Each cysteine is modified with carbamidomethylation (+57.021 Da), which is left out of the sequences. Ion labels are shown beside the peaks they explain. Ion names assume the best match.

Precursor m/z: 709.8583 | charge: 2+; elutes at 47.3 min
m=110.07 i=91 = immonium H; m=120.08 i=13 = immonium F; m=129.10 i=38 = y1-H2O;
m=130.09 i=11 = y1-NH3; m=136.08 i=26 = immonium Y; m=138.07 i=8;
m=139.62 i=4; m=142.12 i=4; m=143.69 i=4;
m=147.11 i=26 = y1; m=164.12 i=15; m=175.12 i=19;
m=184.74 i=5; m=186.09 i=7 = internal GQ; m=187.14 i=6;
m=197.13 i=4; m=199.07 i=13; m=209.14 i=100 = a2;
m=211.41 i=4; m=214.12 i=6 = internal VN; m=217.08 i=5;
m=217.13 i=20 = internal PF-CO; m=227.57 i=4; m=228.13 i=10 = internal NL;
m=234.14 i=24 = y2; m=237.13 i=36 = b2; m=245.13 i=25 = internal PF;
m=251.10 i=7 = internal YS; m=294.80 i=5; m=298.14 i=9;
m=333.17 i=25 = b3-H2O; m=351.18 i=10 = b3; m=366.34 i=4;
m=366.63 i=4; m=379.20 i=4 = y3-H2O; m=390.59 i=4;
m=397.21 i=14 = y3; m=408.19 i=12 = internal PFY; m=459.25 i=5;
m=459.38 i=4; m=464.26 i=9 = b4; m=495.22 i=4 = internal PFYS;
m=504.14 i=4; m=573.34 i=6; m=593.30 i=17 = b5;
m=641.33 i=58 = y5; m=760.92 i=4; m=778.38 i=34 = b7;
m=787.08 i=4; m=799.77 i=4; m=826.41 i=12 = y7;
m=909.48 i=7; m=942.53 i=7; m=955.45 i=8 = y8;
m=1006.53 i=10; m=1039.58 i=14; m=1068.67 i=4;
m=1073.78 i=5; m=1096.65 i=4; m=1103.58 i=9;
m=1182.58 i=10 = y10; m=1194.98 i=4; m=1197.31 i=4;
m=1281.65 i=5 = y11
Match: HVNLEGQPFYSK
Probability correct: 0.99
Modified residues: none
Elemental formula: C65H95N17O19
Calculated monoisotopic mass: 1417.6990 Da
Error: +2.1 ppm
Species: Homo sapiens
Measured neutral mass: 1417.702 Da
Order taken from the database: G6-Q7, P8-F9

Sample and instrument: Sample source (organism): Homo sapiens. Experimental condition: clinical group: histologically normal; time: adult; material: heart; extract: basic reversed-phase peptide fractionation; method: basic reversed-phase fractionation, LTQ Orbitrap Elite; fraction: 12. Fragmentation technique: HCD.